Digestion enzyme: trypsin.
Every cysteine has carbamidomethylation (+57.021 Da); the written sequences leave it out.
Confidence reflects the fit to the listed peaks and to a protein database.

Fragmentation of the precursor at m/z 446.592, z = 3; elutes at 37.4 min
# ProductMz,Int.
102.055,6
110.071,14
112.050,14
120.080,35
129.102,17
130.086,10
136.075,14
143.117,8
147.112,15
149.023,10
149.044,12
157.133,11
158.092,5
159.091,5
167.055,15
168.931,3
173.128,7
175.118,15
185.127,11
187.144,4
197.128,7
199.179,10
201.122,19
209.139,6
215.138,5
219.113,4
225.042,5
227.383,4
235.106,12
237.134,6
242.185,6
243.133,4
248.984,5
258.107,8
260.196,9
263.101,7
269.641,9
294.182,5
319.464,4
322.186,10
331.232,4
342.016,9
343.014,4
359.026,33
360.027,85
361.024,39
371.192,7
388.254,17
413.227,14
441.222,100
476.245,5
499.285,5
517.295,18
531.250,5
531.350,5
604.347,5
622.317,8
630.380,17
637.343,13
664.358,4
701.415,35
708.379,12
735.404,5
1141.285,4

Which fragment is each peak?
Imm-E	102.055
Imm-H	110.071
Imm-F	120.080
y1-H2O	129.102
y1-NH3	130.086
y1	147.112
a2	209.139
b2	237.134
y2-H2O	242.185
int EGA	258.107
y2	260.196
b5++	269.641
y3	331.232
int ALEG	371.192
y4	388.254
a4	413.227
b4	441.222
y5-H2O	499.285
y5	517.295
y6	630.380
b6	637.343
y7	701.415
b7	708.379

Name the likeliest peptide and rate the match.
{"HVGFPVALEGALK": 0.99}

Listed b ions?
b2, b4, b5, b6 and b7.

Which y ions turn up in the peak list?
y1, y2, y3, y4, y5, y6 and y7.

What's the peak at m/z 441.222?
The peak at m/z 441.222 comes from b4, that is, the first 4 residues (HVGF), charge 1+.